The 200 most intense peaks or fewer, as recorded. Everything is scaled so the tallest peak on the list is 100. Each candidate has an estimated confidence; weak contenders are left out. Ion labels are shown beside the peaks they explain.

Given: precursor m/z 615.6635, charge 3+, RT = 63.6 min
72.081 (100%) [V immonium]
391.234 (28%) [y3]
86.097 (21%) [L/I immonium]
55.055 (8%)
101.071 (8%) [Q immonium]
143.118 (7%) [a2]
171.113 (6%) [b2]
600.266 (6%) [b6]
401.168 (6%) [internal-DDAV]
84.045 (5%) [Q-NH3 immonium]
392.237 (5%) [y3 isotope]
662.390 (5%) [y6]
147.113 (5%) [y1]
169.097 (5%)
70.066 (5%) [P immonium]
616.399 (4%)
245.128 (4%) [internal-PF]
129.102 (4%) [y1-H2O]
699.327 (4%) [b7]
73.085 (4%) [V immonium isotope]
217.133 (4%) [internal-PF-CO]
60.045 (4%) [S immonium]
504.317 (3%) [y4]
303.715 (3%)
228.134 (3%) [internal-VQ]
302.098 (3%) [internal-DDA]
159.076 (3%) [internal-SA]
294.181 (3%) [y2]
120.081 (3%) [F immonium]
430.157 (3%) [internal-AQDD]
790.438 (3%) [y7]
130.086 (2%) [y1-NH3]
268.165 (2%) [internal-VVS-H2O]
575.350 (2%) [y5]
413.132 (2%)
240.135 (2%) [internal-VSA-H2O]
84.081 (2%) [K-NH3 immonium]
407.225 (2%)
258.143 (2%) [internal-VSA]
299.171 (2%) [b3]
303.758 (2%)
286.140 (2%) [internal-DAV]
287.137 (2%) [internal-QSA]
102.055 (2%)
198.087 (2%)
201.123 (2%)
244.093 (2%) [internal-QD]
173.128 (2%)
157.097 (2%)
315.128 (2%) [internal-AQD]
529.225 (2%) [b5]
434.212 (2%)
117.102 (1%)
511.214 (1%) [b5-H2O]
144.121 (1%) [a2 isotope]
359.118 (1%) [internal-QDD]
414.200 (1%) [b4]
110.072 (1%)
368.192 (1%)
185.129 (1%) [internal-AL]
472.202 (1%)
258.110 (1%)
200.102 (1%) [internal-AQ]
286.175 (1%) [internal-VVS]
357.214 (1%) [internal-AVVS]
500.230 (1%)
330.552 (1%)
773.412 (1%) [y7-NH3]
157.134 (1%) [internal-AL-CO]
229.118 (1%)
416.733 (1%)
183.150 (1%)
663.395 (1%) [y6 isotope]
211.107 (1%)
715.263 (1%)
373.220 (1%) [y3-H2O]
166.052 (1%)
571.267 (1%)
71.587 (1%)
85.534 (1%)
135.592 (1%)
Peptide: VAQDDAVVSAVQSALPFK - 99%
PTMs: none | Calculated mass: 1843.9680 Da | Precursor error: +0.4 ppm | Intensity explained: 84% | Bonds covered: 13 of 17 | From protein: Capsular polysaccharide biosynthesis protein YveK (YveK) (R53137_KAKDMLNK_00472, A0ABM9MQW3) | Position in protein: 78-95 | Species: Fructobacillus tropaeoli | Measured neutral mass: 1843.969 Da | Order not fixed by the main ion series: V1-A2, V8-V11

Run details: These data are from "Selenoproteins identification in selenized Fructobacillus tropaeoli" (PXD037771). Biological source: Fructobacillus tropaeoli. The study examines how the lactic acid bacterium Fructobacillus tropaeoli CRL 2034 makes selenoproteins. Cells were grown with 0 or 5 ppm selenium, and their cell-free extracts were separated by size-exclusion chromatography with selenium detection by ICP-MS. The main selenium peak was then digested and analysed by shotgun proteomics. The sample: strain: CRL 2034; material: cell-free extract; medium: MRSf; time: 24 h growth; extract: size-exclusion chromatography selenium peak fraction, trypsin digest. The sample was digested using trypsin. Peptides were fragmented with HCD and the spectra were recorded on Q Exactive HF.